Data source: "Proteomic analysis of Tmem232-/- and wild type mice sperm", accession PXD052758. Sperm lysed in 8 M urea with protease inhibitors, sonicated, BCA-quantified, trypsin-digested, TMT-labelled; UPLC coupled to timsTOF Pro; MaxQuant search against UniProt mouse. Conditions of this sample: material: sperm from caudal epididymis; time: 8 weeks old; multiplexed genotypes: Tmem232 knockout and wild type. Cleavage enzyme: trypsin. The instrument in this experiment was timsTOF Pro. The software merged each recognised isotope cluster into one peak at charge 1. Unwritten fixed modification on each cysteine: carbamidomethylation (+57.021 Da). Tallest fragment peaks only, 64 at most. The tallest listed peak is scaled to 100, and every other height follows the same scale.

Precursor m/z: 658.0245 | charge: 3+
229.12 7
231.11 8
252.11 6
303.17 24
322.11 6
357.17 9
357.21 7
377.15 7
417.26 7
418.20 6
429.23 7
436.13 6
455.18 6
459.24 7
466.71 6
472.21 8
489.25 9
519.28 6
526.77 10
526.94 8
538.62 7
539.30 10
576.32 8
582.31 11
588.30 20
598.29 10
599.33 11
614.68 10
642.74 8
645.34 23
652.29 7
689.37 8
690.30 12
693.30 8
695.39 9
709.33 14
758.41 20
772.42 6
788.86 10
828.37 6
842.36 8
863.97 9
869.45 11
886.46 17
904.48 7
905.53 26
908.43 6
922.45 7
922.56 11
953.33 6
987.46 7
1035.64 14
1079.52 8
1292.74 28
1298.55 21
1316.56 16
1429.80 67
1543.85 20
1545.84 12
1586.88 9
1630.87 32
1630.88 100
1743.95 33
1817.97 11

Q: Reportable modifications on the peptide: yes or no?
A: Nope.

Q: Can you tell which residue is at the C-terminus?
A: Arginine (R)

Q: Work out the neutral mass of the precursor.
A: It comes to 1971.052 Da, via (m/z − 1.00728) × 3.

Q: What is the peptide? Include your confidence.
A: DLISNHEQLPILGNRPR (confidence 99%)

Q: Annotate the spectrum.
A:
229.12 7 b2
231.11 8 ?
252.11 6 ?
303.17 24 ?
322.11 6 ?
357.17 9 ?
357.21 7 ?
377.15 7 ?
417.26 7 ?
418.20 6 ?
429.23 7 b4
436.13 6 ?
455.18 6 ?
459.24 7 ?
466.71 6 ?
472.21 8 ?
489.25 9 ?
519.28 6 ?
526.77 10 ?
526.94 8 ?
538.62 7 ?
539.30 10 ?
576.32 8 ?
582.31 11 y5-NH3
588.30 20 ?
598.29 10 ?
599.33 11 y5
614.68 10 ?
642.74 8 ?
645.34 23 ?
652.29 7 ?
689.37 8 ?
690.30 12 ?
693.30 8 ?
695.39 9 y6-NH3
709.33 14 ?
758.41 20 ?
772.42 6 y13²⁺
788.86 10 ?
828.37 6 ?
842.36 8 ?
863.97 9 y15-NH3²⁺
869.45 11 ?
886.46 17 ?
904.48 7 ?
905.53 26 y8-NH3
908.43 6 ?
922.45 7 ?
922.56 11 y8
953.33 6 ?
987.46 7 ?
1035.64 14 y9
1079.52 8 ?
1292.74 28 y11
1298.55 21 ?
1316.56 16 ?
1429.80 67 y12
1543.85 20 y13
1545.84 12 ?
1586.88 9 ?
1630.87 32 ?
1630.88 100 y14
1743.95 33 y15
1817.97 11 ?

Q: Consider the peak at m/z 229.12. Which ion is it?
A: The ion b2 accounts for m/z 229.12: the first 2 residues (DL), charge 1+.

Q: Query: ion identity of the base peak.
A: m/z 1630.88 is y14: the last 14 residues (SNHEQLPILGNRPR), charge 1+.